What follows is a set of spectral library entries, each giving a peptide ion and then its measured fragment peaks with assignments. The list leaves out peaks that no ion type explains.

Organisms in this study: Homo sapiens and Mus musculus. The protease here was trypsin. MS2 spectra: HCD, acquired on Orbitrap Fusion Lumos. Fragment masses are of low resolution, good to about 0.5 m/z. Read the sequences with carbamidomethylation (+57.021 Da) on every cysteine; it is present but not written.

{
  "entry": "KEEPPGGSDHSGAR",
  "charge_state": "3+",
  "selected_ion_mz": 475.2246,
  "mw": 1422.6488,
  "x": [110.13, 175.24, 264.35, 303.34, 387.28, 390.26, 391.29, 422.39, 484.19, 519.57, 527.23, 574.72, 648.64],
  "intensity": [12, 4, 10, 5, 8, 16, 2, 5, 3, 100, 9, 12, 13],
  "assignment": ["H immonium", "y1", "y5++", "y3", "b3", "y4", "y4 M+1", "y9++", "b4", "y11++", "y5", "y12-H2O++", "y13++"]
}
Posterior probability: 99%

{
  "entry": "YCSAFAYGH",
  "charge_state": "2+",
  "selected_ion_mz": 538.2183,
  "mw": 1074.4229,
  "x": [110.29, 120.13, 156.22, 213.30, 296.19, 306.11, 324.27, 376.25, 447.20, 448.06, 456.85, 529.60, 594.18, 665.29, 666.27, 752.35, 753.36],
  "intensity": [17, 16, 39, 62, 19, 11, 58, 41, 34, 12, 25, 55, 31, 26, 10, 100, 32],
  "assignment": ["H immonium", "F immonium", "y1", "y2", "a2", "b2-H2O", "b2", "y3", "y4", "y4 M+1", "y8++", "precursor-H2O++", "y5", "y6", "y6 M+1", "y7", "y7 M+1"]
}
Posterior probability: 99%